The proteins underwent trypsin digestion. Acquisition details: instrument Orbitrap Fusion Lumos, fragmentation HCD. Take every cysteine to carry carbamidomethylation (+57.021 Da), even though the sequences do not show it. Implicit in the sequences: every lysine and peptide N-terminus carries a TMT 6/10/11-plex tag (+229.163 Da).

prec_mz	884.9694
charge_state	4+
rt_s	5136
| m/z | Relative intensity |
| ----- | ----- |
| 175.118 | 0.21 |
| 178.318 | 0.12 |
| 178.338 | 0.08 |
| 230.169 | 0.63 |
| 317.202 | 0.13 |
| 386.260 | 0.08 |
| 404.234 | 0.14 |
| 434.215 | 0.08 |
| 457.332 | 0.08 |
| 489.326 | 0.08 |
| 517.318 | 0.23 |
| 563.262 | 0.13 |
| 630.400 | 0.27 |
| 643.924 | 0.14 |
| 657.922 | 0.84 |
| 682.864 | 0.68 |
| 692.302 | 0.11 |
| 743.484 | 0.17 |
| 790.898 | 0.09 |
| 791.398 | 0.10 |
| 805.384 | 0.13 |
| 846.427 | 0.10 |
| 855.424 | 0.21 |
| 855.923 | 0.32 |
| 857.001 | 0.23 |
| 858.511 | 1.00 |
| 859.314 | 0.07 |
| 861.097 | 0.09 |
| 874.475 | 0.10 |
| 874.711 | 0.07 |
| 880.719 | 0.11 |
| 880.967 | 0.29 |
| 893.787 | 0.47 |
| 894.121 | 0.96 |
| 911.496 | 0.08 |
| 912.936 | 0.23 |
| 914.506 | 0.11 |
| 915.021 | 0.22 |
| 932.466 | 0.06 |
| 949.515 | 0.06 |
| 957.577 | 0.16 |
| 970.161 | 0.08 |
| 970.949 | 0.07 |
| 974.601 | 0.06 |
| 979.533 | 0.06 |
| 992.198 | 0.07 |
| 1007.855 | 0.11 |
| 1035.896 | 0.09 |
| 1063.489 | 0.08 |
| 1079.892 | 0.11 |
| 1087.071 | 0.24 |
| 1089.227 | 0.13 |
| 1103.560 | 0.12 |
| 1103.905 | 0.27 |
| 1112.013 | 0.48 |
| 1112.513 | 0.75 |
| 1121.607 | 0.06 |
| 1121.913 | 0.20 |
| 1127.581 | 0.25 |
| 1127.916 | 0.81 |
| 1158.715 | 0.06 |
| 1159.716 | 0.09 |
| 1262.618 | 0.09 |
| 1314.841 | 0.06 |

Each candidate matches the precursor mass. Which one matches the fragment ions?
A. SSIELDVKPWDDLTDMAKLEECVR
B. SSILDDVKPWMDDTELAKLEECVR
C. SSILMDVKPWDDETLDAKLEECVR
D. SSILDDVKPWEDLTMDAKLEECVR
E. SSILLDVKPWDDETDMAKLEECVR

Option E. Matched fragment ions of the b and y series: 15 for A, 12 for B, 12 for C, 13 for D and 26 for E.

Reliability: almost certain
Annotated peaks: 175.118 is y1; 434.215 is y3; 563.262 is y4; 692.302 is y5; 805.384 is y6; 682.864 is y9^2; 790.898 is y11^2; 855.424 is y12^2; 912.936 is y13^2; 1063.489 is y15^2; 1112.013 is y16^2; 893.787 is y18^3; 317.202 is b1; 404.234 is b2; 517.318 is b3; 630.400 is b4; 743.484 is b5; 858.511 is b6; 957.577 is b7; 1314.841 is b8; 657.922 is b8^2; 857.001 is b11^2; 914.506 is b12^2; 1087.071 is b15^2; 911.496 is b18^3; 992.198 is b20^3; 489.326 is a3; 880.719 is parent-17^4; 457.332 is internal VK; 230.169 is whole tag; 791.398 is y11^2 M+1; 855.923 is y12^2 M+1; 880.967 is parent-17^4 M+1; 894.121 is y18^3 M+1; 1112.513 is y16^2 M+1